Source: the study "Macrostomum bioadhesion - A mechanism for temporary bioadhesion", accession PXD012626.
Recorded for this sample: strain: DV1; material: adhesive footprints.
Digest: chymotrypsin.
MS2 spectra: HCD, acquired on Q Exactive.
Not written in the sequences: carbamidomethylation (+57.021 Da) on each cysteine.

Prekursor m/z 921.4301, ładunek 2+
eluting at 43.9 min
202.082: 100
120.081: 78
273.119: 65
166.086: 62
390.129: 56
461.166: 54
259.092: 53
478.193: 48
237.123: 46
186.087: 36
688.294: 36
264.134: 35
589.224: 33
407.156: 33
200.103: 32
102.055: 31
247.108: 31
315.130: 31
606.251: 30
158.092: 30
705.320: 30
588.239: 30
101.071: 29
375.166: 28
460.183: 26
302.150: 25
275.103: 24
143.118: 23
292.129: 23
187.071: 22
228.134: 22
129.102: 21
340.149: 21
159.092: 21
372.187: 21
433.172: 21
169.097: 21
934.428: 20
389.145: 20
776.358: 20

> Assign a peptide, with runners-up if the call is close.
QYDAQVATGIEEVSNAF
Confidence: 0.99

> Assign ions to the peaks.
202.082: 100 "internal-SN"
120.081: 78 "imm. F"
273.119: 65 "internal-SNA"
166.086: 62 "y1"
390.129: 56 "b3-NH3"
461.166: 54 "b4-NH3"
259.092: 53 "internal-EE"
478.193: 48 "b4"
237.123: 46 "y2"
186.087: 36 "internal-NA"
688.294: 36 "b6-NH3"
264.134: 35 "a2"
589.224: 33 "b5-NH3"
407.156: 33 "b3"
200.103: 32 "internal-AQ"
102.055: 31 "imm. E"
247.108: 31 "none"
315.130: 31 "internal-DAQ"
606.251: 30 "b5"
158.092: 30 "internal-NA-CO"
705.320: 30 "b6"
588.239: 30 "b5-H2O"
101.071: 29 "a1"
375.166: 28 "none"
460.183: 26 "b4-H2O"
302.150: 25 "none"
275.103: 24 "b2-NH3"
143.118: 23 "none"
292.129: 23 "b2"
187.071: 22 "internal-DA"
228.134: 22 "internal-QV"
129.102: 21 "none"
340.149: 21 "none"
159.092: 21 "none"
372.187: 21 "internal-VSNA"
433.172: 21 "none"
169.097: 21 "none"
934.428: 20 "b9"
389.145: 20 "b3-H2O"
776.358: 20 "b7"

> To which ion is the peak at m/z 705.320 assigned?
That's b6 at m/z 705.320, in other words the first 6 residues (QYDAQV), charge 1+.

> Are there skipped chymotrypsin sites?
The sequence shows 1: after Y2.